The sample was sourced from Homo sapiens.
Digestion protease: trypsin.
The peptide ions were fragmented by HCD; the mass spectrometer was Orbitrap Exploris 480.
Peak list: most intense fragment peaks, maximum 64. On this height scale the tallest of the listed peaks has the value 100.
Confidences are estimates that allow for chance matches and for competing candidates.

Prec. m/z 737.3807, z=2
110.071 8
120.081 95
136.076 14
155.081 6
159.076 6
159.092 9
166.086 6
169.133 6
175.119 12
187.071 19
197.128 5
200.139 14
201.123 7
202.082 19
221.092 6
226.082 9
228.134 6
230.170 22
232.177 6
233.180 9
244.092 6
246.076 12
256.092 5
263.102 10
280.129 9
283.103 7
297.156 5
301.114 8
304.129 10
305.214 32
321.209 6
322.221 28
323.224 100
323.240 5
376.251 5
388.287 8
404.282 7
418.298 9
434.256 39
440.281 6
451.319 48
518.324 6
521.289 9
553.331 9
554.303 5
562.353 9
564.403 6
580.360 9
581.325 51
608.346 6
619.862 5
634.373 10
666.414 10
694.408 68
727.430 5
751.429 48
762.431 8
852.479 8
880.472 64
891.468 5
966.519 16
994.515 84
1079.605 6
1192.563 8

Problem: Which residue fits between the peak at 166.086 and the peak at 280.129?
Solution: Taking the difference yields 114.043, in agreement with asparagine (N), residue mass 114.043.

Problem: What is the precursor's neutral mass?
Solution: In daltons, 1472.747, from (m/z − 1.00728) × 2.

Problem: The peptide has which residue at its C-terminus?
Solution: Phenylalanine, symbol F.

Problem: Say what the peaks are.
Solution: y1 = 166.086, y2 = 280.129, b1 = 434.256, b2 = 581.325, b3 = 694.408, b4 = 751.429, b5 = 880.472, b6 = 994.515, y2-NH3 = 263.102, a2 = 553.331, a3 = 666.414, a5 = 852.479, a6 = 966.519, internal-GE-CO = 159.076, internal-GE = 187.071, internal-NI-CO = 200.139, internal-IS = 201.123, internal-SN = 202.082, internal-EN-H2O = 226.082, internal-NI = 228.134, internal-EN = 244.092, internal-GEN-H2O = 283.103, internal-GEN = 301.114, imm. F = 120.081, intact tag = 305.214

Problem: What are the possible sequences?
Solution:
  [+304.2071]-EFLGENISNF [0.99]

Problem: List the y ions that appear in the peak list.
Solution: y1 and y2.

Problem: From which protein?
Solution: Apolipoprotein L1 (APOL1, O14791), residues 256 to 265.